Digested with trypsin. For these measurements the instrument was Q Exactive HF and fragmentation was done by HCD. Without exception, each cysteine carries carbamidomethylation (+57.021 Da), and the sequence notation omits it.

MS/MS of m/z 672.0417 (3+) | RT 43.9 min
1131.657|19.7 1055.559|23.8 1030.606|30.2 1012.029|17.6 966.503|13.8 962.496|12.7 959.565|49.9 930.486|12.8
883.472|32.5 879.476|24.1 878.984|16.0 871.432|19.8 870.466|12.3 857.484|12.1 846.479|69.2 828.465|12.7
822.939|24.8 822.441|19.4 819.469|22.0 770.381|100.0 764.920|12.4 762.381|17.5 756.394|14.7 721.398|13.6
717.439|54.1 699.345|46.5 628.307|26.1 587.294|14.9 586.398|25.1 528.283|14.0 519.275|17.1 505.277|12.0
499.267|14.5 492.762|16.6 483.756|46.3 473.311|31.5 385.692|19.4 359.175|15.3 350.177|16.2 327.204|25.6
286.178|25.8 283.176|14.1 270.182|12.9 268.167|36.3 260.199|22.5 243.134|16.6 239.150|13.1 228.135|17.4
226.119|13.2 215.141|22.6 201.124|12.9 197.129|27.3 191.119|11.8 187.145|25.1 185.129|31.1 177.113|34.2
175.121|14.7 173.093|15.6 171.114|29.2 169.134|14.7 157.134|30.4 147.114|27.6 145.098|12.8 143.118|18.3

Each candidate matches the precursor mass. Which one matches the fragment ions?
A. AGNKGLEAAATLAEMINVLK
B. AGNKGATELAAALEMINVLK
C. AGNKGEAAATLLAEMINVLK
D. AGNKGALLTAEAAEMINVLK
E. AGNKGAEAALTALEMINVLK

Answer: E

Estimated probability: 99%
Fragment matches:
| m/z | ion |
|---|---|
| 147.114 | y1 |
| 260.199 | y2 |
| 473.311 | y4 |
| 586.398 | y5 |
| 717.439 | y6 |
| 846.479 | y7 |
| 959.565 | y8 |
| 1030.606 | y9 |
| 1131.657 | y10 |
| 499.267 | b6 |
| 628.307 | b7 |
| 699.345 | b8 |
| 350.177 | b8 2+ |
| 770.381 | b9 |
| 385.692 | b9 2+ |
| 883.472 | b10 |
| 492.762 | b11 2+ |
| 1055.559 | b12 |
| 528.283 | b12 2+ |
| 828.465 | y7-H2O |
| 966.503 | b11-H2O |
| 483.756 | b11-H2O 2+ |
| 519.275 | b12-H2O 2+ |
| 145.098 | int(TA-CO) |
| 157.134 | int(AL-CO) |
| 173.093 | int(TA) |
| 185.129 | int(AL) |
| 187.145 | int(LT-CO) |
| 197.129 | int(LT-H2O) |
| 215.141 | int(LT) |
| 228.135 | int(IN) |
| 243.134 | int(LE) |
| 268.167 | int(ALT-H2O) |
| 286.178 | int(ALT) |
| 327.204 | int(INV) |
| 359.175 | int(MIN) |